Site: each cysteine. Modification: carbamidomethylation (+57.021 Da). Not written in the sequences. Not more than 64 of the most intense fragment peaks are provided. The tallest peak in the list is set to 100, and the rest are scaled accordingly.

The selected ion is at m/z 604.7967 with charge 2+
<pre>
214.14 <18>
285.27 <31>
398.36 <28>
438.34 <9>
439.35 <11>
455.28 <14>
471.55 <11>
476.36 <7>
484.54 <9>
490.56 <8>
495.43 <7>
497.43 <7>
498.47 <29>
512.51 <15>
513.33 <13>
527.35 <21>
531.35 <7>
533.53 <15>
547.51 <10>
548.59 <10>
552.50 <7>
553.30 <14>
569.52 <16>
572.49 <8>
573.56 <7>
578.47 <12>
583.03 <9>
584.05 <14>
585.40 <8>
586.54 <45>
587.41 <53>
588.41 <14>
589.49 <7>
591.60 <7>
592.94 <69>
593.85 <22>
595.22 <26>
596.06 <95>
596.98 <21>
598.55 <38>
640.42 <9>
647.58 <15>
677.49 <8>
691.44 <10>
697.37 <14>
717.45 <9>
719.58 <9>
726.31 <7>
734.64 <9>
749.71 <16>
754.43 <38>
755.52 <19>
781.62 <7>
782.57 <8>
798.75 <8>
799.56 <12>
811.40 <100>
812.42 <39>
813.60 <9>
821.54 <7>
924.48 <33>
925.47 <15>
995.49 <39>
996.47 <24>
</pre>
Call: NVALGGGSCFAR (prob. 99%)
Mods: only the fixed ones
Elemental formula: C50H81N17O16S
Error: +1.7 ppm
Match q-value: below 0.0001
Measured neutral mass: 1207.579 Da
Assignments:
* 553.30 = y4
* 640.42 = y5
* 697.37 = y6
* 754.43 = y7
* 811.40 = y8
* 924.48 = y9
* 995.49 = y10
* 498.47 = y10^2
* 214.14 = b2
* 285.27 = b3
* 398.36 = b4
* 455.28 = b5
* 512.51 = b6
* 569.52 = b7
* 438.34 = b5-NH3
* 495.43 = b6-NH3
* 552.50 = b7-NH3
* 596.06 = precursor-H2O^2
* 755.52 = y7 13C
* 812.42 = y8 13C
* 925.47 = y9 13C
* 996.47 = y10 13C

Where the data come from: The sample was obtained from Magallana gigas. The sample: material: gill mitochondria; extract: phosphoprotein-enriched mitochondrial proteins. Proteolysis: trypsin. Low-resolution MS/MS; allow 0.5 m/z on fragment masses.